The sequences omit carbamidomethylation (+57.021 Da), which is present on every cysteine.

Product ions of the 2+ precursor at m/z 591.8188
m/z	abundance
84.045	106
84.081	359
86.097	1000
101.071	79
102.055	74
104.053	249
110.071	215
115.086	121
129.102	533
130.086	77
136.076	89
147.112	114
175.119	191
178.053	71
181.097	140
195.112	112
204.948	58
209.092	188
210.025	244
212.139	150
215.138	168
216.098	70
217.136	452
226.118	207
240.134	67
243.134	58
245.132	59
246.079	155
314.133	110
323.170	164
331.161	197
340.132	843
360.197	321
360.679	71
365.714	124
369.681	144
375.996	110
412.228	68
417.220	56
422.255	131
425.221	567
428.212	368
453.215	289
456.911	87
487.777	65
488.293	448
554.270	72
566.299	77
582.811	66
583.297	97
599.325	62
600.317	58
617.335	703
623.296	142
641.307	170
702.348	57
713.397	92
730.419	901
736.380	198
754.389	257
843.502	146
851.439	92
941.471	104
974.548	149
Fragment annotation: 175.119 y1 +R; 360.197 y3 +GQ; 488.293 y4 +K; 617.335 y5 +E; 730.419 y6 +L; 365.714 y6++; 843.502 y7 +I; 422.255 y7++; 974.548 y8 +M; 487.777 y8++; 209.092 b2 +[Gln->pyro-Glu]-QP; 340.132 b3 +M; 453.215 b4 +I; 566.299 b5 +L; 599.325 y5-H2O; 713.397 y6-NH3; 84.045 a1; 181.097 a2; 425.221 a4; 582.811 parent-H2O++; 215.138 int(LE-CO); 217.136 int(MI-CO); 243.134 int(LE); 245.132 int(MI); 84.081 imm. K-NH3; 86.097 imm. L/I; 101.071 imm. Q; 102.055 imm. E; 104.053 imm. M
Match: [Gln->pyro-Glu]-QPMILEKGQR - 99%
Elemental formula: C51H87N15O15S | Theoretical neutral mass: 1181.6227 Da | Matched intensity: 62% | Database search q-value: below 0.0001 | Precursor neutral mass: 1181.623 Da

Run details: The study covers Homo sapiens and Mus musculus. Cleaved with trypsin. Source instrument: Q Exactive.